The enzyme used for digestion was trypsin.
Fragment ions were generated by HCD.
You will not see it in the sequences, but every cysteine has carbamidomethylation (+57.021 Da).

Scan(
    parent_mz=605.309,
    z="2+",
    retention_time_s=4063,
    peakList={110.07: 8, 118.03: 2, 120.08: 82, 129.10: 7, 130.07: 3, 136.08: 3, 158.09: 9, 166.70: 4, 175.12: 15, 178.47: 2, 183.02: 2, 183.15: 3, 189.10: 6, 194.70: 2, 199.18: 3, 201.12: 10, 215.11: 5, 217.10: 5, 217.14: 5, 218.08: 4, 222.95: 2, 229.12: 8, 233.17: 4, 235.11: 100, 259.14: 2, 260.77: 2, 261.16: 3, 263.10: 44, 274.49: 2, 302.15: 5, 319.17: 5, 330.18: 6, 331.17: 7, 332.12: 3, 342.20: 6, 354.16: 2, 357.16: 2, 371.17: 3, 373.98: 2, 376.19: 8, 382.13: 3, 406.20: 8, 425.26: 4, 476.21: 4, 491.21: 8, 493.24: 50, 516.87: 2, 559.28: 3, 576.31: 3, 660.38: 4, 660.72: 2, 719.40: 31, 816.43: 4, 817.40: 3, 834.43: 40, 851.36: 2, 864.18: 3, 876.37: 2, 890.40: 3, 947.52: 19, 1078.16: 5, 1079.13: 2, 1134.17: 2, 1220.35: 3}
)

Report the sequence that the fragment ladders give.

The 2+ precursor ion, m/z 605.309, has neutral mass 1208.603 Da.

Start at 19.018 (water plus a proton) and follow the y series from the C-terminus:
y1 175.12: +156.10 = R
y3 319.17: +144.05 = a gap that may be G + S (this step gives no order)
y4 406.20: +87.03 = S
y5 493.24: +87.04 = S
y7 719.40: +226.16 = a gap consistent with L/I + L/I
y8 834.43: +115.03 = D
y9 947.52: +113.09 = L/I
Between the last y ion and the whole peptide (MH+): 262.09 = a gap that may be D + F, or M + M (this step gives no order)

Beginning at a proton (1.007), read the b ions from the N-terminus:
b2 263.10: +262.09 = a gap that may be D + F, or M + M (this step gives no order)
b3 376.19: +113.09 = L/I
b4 491.21: +115.02 = D

What the steps support is <gap 262.09>LD<gap 226.16>SS<gap 144.05>R; they leave the rest open. L is written for L/I.

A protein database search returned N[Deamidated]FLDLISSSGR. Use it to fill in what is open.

262.09: N[Deamidated]F, 262.095 by calculation
226.16: LI, 226.168 by calculation
144.05: SG, 144.053 by calculation
Peptide mass: 1208.604 Da (calculated).

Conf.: confident, 99%
Peaks accounted for: 120.08 imm. F | 158.09 y1-NH3 | 175.12 y1 | 201.12 internal IS | 215.11 y2-NH3 | 229.12 internal LD | 233.17 internal FL-CO | 235.11 a2 | 261.16 internal FL | 263.10 b2 | 302.15 y3-NH3 | 319.17 y3 | 342.20 internal LDL | 376.19 b3 | 406.20 y4 | 476.21 y5-NH3 | 491.21 b4 | 493.24 y5 | 719.40 y7 | 817.40 y8-NH3 | 834.43 y8 | 947.52 y9